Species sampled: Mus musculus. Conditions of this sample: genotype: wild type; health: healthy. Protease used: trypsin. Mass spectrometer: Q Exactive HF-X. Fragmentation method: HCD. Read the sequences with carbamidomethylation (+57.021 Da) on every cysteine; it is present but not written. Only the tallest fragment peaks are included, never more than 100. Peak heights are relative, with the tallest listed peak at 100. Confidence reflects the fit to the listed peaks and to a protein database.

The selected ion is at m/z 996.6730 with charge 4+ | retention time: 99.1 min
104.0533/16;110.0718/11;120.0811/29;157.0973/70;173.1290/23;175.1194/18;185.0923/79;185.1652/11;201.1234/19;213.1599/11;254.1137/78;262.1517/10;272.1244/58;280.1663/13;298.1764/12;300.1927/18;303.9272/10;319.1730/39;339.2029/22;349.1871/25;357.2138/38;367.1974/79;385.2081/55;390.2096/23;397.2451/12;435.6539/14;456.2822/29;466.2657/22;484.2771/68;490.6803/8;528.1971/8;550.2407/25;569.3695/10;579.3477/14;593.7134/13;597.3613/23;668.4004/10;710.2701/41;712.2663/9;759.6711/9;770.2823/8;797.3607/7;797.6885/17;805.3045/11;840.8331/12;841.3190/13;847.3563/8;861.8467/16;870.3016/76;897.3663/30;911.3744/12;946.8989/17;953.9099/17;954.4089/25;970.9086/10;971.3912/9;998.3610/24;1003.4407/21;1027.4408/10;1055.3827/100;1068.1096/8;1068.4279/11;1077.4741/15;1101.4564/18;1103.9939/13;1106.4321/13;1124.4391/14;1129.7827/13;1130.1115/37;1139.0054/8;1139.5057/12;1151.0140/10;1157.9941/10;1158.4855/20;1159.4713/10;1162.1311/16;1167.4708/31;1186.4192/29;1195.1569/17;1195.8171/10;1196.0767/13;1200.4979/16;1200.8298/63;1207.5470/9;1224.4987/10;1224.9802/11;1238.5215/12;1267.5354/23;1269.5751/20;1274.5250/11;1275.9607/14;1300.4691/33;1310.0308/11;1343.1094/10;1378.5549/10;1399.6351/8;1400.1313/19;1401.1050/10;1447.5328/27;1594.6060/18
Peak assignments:
- y1 +R, 175.1194
- y2 +S, 262.1517
- y3 +G, 319.1730
- y4 +A, 390.2096
- y5 +C, 550.2407
- y6 +C, 710.2701
- y7 +C, 870.3016
- y7(2+), 435.6539
- y8 +Q, 998.3610
- y9 +G, 1055.3827
- y9(2+), 528.1971
- y10 +M, 1186.4192
- y10(2+), 593.7134
- y11 +N, 1300.4691
- y12 +F, 1447.5328
- y13 +F, 1594.6060
- y29(3+), 1129.7827
- y30(3+) +L, 1167.4708
- y31(3+) +V, 1200.4979
- b2 +SP, 185.0923
- b3 +S, 272.1244
- b4 +I, 385.2081
- b5 +V, 484.2771
- b6 +L, 597.3613
- b7 +A, 668.4004
- b21(2+), 1139.0054
- b21(3+), 759.6711
- b22(3+) +L, 797.3607
- b25(2+) +FFN, 1399.6351
- y8-18(2+), 490.6803
- b3-18, 254.1137
- b4-18, 367.1974
- b5-18, 466.2657
- b6-18, 579.3477
- a2, 157.0973
- a4, 357.2138
- a5, 456.2822
- a6, 569.3695
- int SI-28, 173.1290
- int IV-28, 185.1652
- int SI, 201.1234
- int IV, 213.1599
- int PSI-18, 280.1663
- int PSI, 298.1764
- int SIV, 300.1927
- int PSIV, 397.2451
- imm M, 104.0533
- imm H, 110.0718
- imm F, 120.0811
- b22(3+) iso1, 797.6885
- y29(3+) iso1, 1130.1115
- b21(2+) iso1, 1139.5057
- y31(3+) iso1, 1200.8298
- b25(2+) iso1, 1400.1313
Best match: SPSIVLADADMEHAVDQCHEALFFNMGQCCCAGSR (confidence 99%)
Modified residues: only the fixed ones
Molecular formula: C163H251N49O56S6
Error: +0.1 ppm
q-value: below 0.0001
Order taken from the database: S1-P2, D8-A21